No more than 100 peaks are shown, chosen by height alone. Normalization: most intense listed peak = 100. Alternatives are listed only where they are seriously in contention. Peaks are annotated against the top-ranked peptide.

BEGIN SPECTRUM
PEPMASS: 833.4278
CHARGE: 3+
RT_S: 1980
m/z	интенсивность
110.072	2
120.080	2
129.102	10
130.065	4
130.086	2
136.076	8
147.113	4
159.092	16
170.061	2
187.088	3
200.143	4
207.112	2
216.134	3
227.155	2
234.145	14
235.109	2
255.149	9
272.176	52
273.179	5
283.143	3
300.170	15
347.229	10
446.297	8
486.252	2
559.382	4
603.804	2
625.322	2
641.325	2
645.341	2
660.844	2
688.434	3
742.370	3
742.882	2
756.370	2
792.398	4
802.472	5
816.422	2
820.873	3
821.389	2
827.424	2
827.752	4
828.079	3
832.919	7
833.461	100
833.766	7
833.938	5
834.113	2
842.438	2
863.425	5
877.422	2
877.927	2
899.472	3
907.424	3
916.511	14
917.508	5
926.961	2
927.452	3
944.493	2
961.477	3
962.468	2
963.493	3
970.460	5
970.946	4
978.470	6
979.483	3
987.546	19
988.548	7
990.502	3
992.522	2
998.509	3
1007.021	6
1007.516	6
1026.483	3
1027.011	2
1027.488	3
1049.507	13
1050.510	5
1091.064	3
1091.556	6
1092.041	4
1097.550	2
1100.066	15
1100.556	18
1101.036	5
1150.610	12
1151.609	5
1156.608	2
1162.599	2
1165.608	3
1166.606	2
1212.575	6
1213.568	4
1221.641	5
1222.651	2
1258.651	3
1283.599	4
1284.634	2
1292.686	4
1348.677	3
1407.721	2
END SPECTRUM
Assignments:
ion	m/z
y1	147.113
y2	234.145
y3	347.229
y4	446.297
y5	559.382
y6	688.434
y7	802.472
y8	916.511
y9	987.546
y10	1150.610
y11	1221.641
y12	1292.686
y13	1407.721
y16^2+	899.472
y17^2+	963.493
y18^2+	1007.021
y19^2+	1100.066
y20^2+	1156.608
b2	300.170
b3	486.252
b7	944.493
b8	1091.556
b9^2+	603.804
b11	1348.677
b12^2+	756.370
b16^2+	970.460
b17^2+	1027.011
y1-H2O	129.102
y1-NH3	130.086
y2-H2O	216.134
y18-NH3^2+	998.509
y19-H2O^2+	1091.064
a2	272.176
precursor-H2O^3+	827.424
precursor-NH3^3+	827.752
internal AY-CO	207.112
internal AY	235.109
immonium F	120.080
immonium Y	136.076
immonium W	159.092
a2 M+1	273.179
precursor-NH3^3+ M+1	828.079
y8 M+1	917.508
y9 M+1	988.548
y18^2+ M+1	1007.516
y10 M+1	1151.609
y11 M+1	1222.651
Candidates, best first:
- WIWSKDKFDAAYANNEIVISK | 99%
Precursor error: -1.0 ppm | Intensity explained: 52% | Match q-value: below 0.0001 | Organism: Akkermansia muciniphila | Measured neutral mass: 2497.262 Da

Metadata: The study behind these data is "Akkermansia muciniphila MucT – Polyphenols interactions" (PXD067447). organism=Akkermansia muciniphila ATCC BAA-835. Recorded for this sample: strain: MucT (ATCC BAA-835); material: cells; medium: basal medium; treatment: vehicle control; time: 12 h. Digest: trypsin. MS/MS on Orbitrap Exploris 480, fragmentation by HCD.